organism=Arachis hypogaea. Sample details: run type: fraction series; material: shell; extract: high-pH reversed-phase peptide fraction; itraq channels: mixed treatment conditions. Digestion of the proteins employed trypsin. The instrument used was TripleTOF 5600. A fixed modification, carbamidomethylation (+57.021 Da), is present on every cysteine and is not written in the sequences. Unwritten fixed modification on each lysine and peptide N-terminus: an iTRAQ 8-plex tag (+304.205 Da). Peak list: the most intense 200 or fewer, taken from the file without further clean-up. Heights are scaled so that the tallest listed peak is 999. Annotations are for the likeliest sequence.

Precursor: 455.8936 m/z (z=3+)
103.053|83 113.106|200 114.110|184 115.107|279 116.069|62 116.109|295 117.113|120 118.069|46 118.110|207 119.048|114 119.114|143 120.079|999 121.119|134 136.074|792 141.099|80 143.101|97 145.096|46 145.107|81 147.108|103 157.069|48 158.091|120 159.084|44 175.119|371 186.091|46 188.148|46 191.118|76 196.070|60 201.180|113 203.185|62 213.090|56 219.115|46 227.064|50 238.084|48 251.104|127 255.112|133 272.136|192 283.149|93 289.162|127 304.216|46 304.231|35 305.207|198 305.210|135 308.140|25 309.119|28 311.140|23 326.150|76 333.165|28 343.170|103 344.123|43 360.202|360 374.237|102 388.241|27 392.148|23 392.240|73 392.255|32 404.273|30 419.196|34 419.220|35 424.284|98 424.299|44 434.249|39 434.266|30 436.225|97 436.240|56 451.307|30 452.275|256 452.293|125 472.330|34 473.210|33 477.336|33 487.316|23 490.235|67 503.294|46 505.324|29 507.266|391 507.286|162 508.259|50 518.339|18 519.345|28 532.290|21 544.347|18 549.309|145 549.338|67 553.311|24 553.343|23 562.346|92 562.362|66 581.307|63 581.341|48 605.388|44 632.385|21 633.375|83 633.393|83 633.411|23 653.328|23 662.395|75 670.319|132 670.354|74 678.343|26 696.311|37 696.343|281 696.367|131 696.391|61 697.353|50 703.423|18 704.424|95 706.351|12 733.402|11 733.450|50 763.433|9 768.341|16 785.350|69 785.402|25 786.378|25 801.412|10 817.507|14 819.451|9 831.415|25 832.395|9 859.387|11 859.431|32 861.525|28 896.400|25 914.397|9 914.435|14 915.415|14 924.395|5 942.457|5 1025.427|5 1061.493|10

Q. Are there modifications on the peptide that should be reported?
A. Nope.

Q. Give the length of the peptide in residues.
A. Residues: 8.

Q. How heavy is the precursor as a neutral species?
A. A neutral mass of 1364.659 Da follows from (m/z − 1.00728) × 3.

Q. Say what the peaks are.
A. 175.12: y1+ +R, 289.16: y2+ +N, 360.20: y3+ +A, 507.27: y4+ +F, 670.32: y5+ +Y, 785.35: y6+ +D, 914.40: y7+ +E, 452.28: b1+ +F, 696.34: b3+ +ED, 158.09: y1-NH3+, 272.14: y2-NH3+, 343.17: y3-NH3+, 490.24: y4-NH3+, 768.34: y6-NH3+, 896.40: y7-H2O+, 678.34: b3-H2O+, 424.28: a1+, 311.14: int YF, 136.07: Y immonium, 305.21: cleaved tag, 113.11: reporter ion, 114.11: reporter ion, 115.11: reporter ion, 116.11: reporter ion, 117.11: reporter ion, 118.11: reporter ion, 119.11: reporter ion, 121.12: reporter ion

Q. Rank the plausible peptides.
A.
- FEDYFANR | 99%

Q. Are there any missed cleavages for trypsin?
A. No missed sites.

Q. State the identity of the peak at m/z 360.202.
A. Assignment for m/z 360.202: y3+, i.e. the last 3 residues (ANR), charge 1+.